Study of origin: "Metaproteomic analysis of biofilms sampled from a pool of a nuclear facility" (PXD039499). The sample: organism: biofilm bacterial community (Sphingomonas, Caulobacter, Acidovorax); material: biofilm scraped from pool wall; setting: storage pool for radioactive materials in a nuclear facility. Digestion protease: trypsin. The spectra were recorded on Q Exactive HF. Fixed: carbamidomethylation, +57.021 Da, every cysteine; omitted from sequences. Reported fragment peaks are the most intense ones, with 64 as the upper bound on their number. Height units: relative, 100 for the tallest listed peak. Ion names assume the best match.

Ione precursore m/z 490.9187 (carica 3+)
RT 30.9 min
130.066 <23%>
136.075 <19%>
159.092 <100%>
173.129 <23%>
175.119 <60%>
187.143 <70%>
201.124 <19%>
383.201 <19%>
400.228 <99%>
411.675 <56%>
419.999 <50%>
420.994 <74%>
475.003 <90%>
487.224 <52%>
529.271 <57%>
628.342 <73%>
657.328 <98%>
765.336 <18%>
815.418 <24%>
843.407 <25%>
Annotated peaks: y1+ (175.119), y3+ (400.228), y4+ (529.271), y5+ (628.342), b5+ (487.224), b7+ (657.328), b8+ (843.407), y3-NH3+ (383.201), a8+ (815.418), imm. W (159.092)
Candidate sequences:
1. RGDGTIGWVEPQR, near certain, 99%
Mods: none | Calculated monoisotopic mass: 1469.7375 Da | Cleavages seen: 6 of 12 | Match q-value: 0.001 | Order not fixed by the main ion series: R1-T5, I6-G7, P11-Q12